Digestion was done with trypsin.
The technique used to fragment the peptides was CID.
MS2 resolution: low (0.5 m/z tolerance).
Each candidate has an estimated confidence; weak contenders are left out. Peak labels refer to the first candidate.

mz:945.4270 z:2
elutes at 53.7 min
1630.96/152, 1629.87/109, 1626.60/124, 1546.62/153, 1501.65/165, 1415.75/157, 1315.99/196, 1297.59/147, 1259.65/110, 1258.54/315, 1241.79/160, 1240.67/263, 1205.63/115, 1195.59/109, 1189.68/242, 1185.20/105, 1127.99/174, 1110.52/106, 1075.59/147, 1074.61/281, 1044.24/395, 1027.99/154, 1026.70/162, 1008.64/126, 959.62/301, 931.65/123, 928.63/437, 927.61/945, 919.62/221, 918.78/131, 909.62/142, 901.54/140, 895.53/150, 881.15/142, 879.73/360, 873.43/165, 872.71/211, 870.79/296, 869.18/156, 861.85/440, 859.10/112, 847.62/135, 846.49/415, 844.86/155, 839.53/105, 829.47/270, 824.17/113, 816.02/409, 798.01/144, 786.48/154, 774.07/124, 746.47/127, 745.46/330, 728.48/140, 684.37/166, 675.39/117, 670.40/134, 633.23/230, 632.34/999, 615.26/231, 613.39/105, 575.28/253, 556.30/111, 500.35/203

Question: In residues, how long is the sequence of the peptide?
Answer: Residues: 19.

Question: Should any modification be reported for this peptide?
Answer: No, there is none to report.

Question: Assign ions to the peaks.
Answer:
ion	m/z
y4-H2O	500.35
y5	575.28
y6-NH3	615.26
y6	632.34
y6 M+1	633.23
b8-NH3	684.37
y7-NH3	728.48
y7	745.46
y7 M+1	746.47
y14++	774.07
y8-NH3	829.47
y8	846.49
y8 M+1	847.62
b18++	879.73
y9	959.62
b11	1044.24
y10	1074.61
y10 M+1	1075.59
y11	1189.68
b13-H2O	1240.67
b13-H2O M+1	1241.79
b13	1258.54
b13 M+1	1259.65
b14-H2O	1297.59
y13-NH3	1415.75
y14	1546.62
b17	1629.87

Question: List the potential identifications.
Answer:
1) AGGGTNNEDDLTLGGKEQN [very high, 99%]